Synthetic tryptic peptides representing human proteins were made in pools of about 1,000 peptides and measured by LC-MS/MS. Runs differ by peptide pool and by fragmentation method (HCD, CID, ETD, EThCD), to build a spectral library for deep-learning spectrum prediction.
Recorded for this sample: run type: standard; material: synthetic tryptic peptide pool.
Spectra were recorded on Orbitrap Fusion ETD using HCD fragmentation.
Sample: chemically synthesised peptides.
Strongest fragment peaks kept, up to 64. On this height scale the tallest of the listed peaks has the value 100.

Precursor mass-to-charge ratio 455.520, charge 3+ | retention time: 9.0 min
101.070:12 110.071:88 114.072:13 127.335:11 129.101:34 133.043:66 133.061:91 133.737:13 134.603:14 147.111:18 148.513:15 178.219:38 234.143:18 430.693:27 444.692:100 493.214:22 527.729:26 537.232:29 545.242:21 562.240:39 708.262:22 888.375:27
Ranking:
* VQHPHEC[Carbamidomethyl]PSC[Carbamidomethyl]GG 85%
* another sequence or form 15%
Elemental formula: C54H81N19O19S2 | Share of listed intensity explained: 58% | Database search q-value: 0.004 | Order taken from the database: V1-C7, S9-C10
Labelled peaks: y2 at 133.061; b7 at 888.375; b7++ at 444.692; b8++ at 493.214; b9-H2O++ at 527.729; Q immonium at 101.070; H immonium at 110.071; C(cam) immonium at 133.043